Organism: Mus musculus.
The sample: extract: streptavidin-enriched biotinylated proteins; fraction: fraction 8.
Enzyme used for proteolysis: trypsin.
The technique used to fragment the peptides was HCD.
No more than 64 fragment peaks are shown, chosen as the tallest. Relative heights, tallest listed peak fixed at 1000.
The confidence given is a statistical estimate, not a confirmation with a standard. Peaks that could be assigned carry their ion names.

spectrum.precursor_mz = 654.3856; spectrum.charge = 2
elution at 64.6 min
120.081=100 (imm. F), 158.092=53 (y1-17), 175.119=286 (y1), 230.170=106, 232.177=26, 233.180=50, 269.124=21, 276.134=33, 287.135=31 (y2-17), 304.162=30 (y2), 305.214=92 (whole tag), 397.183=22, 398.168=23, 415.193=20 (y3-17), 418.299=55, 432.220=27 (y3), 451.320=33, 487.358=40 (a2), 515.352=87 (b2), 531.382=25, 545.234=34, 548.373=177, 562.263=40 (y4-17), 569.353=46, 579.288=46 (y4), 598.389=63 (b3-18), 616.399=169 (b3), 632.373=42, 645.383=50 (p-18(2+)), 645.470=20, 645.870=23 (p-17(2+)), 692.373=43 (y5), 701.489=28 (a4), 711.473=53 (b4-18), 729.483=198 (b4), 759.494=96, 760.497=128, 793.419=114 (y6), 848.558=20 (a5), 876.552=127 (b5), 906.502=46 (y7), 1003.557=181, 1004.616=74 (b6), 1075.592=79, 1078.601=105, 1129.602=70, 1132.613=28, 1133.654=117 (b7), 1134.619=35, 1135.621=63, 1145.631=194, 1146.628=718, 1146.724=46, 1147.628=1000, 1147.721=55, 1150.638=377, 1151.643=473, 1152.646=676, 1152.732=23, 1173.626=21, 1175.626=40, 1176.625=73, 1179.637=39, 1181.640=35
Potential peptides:
* [+304.2071]-PITIFQER, confident, 99%
Modifications: a TMTpro tag on the N-terminus | Formula: C54[13C]7H99N13[15N]2O16 | Matched intensity: 27% | Bond coverage: 7 of 7 | Measured neutral mass: 1306.757 Da | Residues the ladder does not order: none